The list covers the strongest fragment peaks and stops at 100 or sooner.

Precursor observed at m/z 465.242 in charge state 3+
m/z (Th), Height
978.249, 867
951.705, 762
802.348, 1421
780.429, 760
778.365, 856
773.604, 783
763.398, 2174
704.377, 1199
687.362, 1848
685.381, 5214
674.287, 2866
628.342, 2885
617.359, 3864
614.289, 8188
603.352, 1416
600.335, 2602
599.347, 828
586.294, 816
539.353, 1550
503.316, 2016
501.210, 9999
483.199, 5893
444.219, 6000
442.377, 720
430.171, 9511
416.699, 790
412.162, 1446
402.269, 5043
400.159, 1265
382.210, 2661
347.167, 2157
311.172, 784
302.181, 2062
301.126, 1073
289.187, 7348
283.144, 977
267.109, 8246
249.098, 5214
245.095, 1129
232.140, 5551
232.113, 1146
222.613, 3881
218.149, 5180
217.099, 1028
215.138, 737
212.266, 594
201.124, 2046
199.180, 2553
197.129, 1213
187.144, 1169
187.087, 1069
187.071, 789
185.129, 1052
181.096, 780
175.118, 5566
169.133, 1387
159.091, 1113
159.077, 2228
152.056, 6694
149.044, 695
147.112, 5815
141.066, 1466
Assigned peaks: y1 +K (147.112), y2 +A (218.149), y3 +A (289.187), y4 +L (402.269), y5 +T (503.316), y6 +N (617.359), y7 +Y (780.429), b2 +EH (267.109), b3 +Y (430.171), b4 +A (501.210), b5 +L (614.289), y2-NH3 (201.124), y6-H2O (599.347), y6-NH3 (600.335), y7-NH3 (763.398), y7-NH3++ (382.210), b2-H2O (249.098), b3-H2O (412.162), b4-H2O (483.199), a5 (586.294), internal AL (185.129), internal TL-CO (187.144), internal TL-H2O (197.129), internal TL (215.138), internal HY (301.126)
Interpretation: EHYALYNTLAAK
Confidence: 0.99
Calculated monoisotopic mass: 1392.7038 Da; Explained intensity: 56%; Protein match: U3 small nucleolar ribonucleoprotein protein imp3 (C48B6.2, O01513); Protein positions: 42-53; Organism: Caenorhabditis elegans; Measured neutral mass: 1392.704 Da

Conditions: Sample organism: Caenorhabditis elegans. Experimental condition: material: whole worm lysate, RNA bait pulldown; time: gravid adult; medium: NGM plates with E. coli HB101. Protease for the digest: trypsin. Data acquired on Q Exactive. Fragment peaks have been charge-reduced to 1+ wherever their charge could be determined.